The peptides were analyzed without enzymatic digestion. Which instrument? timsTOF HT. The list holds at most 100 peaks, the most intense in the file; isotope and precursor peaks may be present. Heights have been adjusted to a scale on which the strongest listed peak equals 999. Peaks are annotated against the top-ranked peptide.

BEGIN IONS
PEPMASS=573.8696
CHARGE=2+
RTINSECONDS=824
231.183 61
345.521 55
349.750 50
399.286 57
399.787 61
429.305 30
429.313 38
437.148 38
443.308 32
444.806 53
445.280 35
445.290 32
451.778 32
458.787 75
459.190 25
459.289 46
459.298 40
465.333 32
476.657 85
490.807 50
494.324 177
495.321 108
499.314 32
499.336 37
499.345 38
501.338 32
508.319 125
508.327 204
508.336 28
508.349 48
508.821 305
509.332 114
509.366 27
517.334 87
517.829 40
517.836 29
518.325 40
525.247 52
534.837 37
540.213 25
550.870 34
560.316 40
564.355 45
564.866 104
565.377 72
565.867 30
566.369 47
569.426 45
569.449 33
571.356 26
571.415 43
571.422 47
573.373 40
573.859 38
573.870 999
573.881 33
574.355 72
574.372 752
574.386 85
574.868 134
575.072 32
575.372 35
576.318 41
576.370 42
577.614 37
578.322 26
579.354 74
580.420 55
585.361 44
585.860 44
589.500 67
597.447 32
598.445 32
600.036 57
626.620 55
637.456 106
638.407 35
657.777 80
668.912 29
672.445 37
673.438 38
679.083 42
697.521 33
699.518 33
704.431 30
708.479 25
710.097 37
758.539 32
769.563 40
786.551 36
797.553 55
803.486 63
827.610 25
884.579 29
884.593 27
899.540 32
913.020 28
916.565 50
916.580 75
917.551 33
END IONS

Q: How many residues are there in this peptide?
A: 10 residues.

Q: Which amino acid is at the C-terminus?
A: L/I, leucine or isoleucine.

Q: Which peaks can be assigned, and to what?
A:
y5: 571.415
y6 +K: 699.518
y7 +K: 827.610
y9++ +ST: 508.349
b5: 576.318
b7 +KV: 803.486
b8 +L: 916.565
b8++: 458.787
b9++ +V: 508.319
y9-H2O++: 499.345
b8-NH3: 899.540
b9-H2O++: 499.314
parent-H2O++: 564.866
parent++: 573.870
b8++ iso1: 459.289
parent++ iso1: 574.372

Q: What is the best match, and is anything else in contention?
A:
- MSTKKKVLVL, 99%